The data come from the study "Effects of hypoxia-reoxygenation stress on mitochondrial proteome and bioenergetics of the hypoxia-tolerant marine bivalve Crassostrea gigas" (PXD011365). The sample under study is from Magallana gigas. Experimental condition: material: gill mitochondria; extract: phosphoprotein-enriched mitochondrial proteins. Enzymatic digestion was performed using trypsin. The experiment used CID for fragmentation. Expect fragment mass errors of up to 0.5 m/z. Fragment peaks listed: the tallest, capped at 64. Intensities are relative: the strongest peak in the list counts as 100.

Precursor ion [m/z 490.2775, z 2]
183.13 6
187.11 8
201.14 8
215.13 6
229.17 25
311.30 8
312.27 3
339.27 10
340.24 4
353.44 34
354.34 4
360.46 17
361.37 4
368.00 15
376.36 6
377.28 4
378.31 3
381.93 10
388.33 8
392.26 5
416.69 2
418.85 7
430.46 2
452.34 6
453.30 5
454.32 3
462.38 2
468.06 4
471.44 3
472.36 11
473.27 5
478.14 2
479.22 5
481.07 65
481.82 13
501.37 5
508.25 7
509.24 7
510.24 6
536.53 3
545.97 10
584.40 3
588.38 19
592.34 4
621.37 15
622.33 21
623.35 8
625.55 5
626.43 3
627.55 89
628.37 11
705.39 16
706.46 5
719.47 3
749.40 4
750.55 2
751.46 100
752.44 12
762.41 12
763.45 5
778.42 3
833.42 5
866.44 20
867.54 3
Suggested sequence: IDYSLLQK 99%
PTMs: none
Error: +1.9 ppm
Matched intensity: 42%
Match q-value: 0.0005
Neutral mass: 978.540 Da
Annotated peaks: 201.14 [a2], 229.17 [b2], 388.33 [y3], 392.26 [b3], 479.22 [b4], 481.07 [precursor-H2O^2+], 501.37 [y4], 588.38 [y5], 592.34 [b5], 705.39 [b6], 706.46 [b6 13C], 751.46 [y6], 752.44 [y6 13C], 833.42 [b7], 866.44 [y7], 867.54 [y7 13C]